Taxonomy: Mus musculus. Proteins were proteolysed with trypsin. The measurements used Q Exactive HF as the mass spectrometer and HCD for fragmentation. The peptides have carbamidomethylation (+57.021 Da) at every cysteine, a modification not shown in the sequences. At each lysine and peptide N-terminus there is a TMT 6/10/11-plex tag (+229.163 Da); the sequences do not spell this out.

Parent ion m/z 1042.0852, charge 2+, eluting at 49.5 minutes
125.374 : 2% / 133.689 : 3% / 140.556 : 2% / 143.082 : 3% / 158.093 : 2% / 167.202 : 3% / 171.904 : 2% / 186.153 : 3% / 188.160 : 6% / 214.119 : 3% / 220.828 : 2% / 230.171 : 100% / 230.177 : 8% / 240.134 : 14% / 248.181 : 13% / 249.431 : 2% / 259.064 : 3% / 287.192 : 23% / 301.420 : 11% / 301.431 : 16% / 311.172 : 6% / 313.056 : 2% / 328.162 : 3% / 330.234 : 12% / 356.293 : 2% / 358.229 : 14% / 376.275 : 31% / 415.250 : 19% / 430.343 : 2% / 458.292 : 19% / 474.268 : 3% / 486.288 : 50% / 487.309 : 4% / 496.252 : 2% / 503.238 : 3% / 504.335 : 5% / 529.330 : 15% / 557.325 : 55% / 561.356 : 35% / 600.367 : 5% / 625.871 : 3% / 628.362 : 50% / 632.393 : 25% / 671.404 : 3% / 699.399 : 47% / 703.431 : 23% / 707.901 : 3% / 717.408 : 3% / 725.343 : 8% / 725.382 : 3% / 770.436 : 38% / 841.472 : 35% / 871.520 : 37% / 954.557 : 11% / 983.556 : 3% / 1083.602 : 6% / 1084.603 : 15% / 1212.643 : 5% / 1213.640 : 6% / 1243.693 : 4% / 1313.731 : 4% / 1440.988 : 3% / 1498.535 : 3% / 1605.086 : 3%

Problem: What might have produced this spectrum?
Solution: {"GAGAAAAAALEEPAAAGQK": 0.99}

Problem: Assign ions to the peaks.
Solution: 230.171 intact tag; 557.325 b5; 486.288 b4; 628.362 b6; 699.399 b7; 770.436 b8; 871.520 y7; 561.356 y3; 841.472 b9; 376.275 y1; 632.393 y4; 287.192 b1; 703.431 y5; 458.292 a4; 415.250 b3; 529.330 a5; 240.134 PAA internal; 358.229 b2; 330.234 a2; 954.557 b10; 1213.640 b12 isotope; 1083.602 b11; 311.172 PAAA internal; 504.335 y2; 600.367 a6; 1212.643 b12; 487.309 y2-NH3; 1313.731 y11; 214.119 AAA internal; 671.404 a7; 328.162 AAGQ internal; 143.082 AA internal; 496.252 PAAAGQ internal

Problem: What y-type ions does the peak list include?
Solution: y1, y2, y3, y4, y5, y7 and y11.

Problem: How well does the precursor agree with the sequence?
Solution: The calculated m/z comes out at 1042.0810, for an error of +4.0 ppm.

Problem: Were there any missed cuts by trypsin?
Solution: It has none.